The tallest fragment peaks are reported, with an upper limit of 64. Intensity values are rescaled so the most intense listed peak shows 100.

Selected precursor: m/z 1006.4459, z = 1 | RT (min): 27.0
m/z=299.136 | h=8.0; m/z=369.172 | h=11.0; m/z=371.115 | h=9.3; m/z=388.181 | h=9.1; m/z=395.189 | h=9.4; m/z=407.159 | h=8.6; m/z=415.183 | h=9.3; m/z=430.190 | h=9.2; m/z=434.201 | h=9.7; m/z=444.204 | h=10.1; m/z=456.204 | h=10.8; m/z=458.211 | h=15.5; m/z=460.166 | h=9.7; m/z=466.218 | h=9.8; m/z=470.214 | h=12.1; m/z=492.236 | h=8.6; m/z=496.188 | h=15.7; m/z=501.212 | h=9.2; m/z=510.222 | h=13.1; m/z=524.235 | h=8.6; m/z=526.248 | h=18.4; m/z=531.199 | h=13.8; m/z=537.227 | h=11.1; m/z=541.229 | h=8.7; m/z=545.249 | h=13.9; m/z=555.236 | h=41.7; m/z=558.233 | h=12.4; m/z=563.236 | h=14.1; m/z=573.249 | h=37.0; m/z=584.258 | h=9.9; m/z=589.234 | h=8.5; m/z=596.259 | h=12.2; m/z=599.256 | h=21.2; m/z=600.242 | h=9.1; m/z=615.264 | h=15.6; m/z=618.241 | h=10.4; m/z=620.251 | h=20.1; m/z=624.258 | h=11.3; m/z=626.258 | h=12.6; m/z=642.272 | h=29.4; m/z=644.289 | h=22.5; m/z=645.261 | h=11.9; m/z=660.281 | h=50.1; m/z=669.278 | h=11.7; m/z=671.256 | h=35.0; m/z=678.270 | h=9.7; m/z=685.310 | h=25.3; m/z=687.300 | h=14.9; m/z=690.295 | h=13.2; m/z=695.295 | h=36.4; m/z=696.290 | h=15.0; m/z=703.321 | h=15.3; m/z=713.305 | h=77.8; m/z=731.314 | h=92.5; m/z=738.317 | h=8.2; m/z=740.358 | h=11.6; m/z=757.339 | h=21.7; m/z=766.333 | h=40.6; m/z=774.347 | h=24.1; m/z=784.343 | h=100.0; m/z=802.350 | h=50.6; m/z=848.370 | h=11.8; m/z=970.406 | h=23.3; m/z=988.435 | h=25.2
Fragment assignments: 434.201 y4, 563.236 y5 +E, 620.251 y6 +G, 848.370 y8 +LD, 444.204 b5, 573.249 b6 +E, 660.281 b7 +S, 731.314 b8 +A, 802.350 b9 +A, 555.236 b6-H2O, 642.272 b7-H2O, 713.305 b8-H2O, 784.343 b9-H2O, 545.249 a6, 703.321 a8, 774.347 a9, 988.435 precursor-H2O, 415.183 int LDGE
Possible sequences:
  GTLDGESAAW, 99%
Molecular formula: C43H63N11O17; Calculated monoisotopic mass: 1005.4403 Da; Observed mass: 1005.439 Da; Order not shown by the fragments: G1-T2, L3-D4

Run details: Sample source (organism): Homo sapiens. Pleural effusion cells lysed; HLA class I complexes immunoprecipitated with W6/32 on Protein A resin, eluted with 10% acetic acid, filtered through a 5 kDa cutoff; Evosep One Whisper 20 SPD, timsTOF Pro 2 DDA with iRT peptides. Sample conditions: material: pleural effusion cells; clinical group: epithelioid malignant pleural mesothelioma; extract: HLA class I peptides (W6/32 immunoprecipitation). Digestion protocol: none (no protease). These spectra were measured on Bruker Daltonics timsTOF series.